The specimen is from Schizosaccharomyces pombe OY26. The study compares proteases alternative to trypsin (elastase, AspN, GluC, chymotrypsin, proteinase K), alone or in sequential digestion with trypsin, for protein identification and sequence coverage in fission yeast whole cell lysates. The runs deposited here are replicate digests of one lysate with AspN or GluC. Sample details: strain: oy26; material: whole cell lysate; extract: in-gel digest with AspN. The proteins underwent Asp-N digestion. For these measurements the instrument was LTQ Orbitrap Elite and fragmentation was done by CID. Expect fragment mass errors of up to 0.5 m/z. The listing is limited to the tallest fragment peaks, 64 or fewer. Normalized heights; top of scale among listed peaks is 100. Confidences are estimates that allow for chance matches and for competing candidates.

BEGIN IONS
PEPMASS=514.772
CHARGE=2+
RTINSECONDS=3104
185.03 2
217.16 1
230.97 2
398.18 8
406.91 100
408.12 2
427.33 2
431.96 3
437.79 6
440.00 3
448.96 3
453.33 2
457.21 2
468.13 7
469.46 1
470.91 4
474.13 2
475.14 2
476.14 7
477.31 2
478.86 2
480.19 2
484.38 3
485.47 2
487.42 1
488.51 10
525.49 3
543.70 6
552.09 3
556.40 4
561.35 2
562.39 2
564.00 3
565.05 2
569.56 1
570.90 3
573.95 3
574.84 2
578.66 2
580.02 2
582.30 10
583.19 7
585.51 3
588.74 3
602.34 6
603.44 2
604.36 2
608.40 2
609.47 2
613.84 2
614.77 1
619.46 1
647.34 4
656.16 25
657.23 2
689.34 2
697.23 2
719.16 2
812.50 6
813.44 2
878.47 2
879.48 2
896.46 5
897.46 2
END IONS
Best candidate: DTPLNKNLN (very strong, 99%)
Molecular formula: C43H73N13O16; Calculated monoisotopic mass: 1027.5298 Da; Intensity explained: 40%; Backbone bonds with an ion: 3 of 8; Source protein: Dolichyl-phosphate-mannose--protein mannosyltransferase 1 (ogm1, O13898); Neutral mass: 1027.529 Da; Order not fixed by the main ion series: D1-T2, P3-L4, K6-N9
Explained peaks:
ion	m/z
y7++	406.91
y4	488.51
y5	602.34
y5 M+1	603.44
y7	812.50
y7 M+1	813.44